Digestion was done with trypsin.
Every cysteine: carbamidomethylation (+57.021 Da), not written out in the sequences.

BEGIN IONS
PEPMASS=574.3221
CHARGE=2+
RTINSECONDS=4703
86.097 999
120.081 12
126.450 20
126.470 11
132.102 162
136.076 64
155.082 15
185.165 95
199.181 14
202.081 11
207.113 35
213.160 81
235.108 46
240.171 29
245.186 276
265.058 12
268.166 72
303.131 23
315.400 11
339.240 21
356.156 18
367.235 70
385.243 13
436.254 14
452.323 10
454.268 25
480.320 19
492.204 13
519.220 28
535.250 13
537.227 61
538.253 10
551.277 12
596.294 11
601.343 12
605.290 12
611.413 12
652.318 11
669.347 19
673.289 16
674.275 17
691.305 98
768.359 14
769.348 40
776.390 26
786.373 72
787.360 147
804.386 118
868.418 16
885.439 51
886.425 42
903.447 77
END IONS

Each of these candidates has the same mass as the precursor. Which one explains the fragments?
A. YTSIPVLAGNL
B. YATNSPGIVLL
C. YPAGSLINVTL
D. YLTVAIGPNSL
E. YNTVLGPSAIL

Choice B (YATNSPGIVLL). Matched b and y fragment ions: 1 for A, 8 for B, 1 for C, 1 for D and 3 for E.

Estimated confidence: 99%
Fragment annotation: {"132.102": "y1", "245.186": "y2", "611.413": "y6", "235.108": "b2", "537.227": "b5", "691.305": "b7", "804.386": "b8", "903.447": "b9", "519.220": "b5-H2O", "673.289": "b7-H2O", "674.275": "b7-NH3", "786.373": "b8-H2O", "787.360": "b8-NH3", "885.439": "b9-H2O", "886.425": "b9-NH3", "207.113": "a2", "776.390": "a8", "155.082": "PG internal", "185.165": "IV-CO internal", "202.081": "NS internal", "213.160": "IV internal", "268.166": "PGI internal", "303.131": "TNS internal", "356.156": "NSPG internal", "367.235": "PGIV internal", "480.320": "PGIVL internal", "86.097": "immonium L/I", "136.076": "immonium Y"}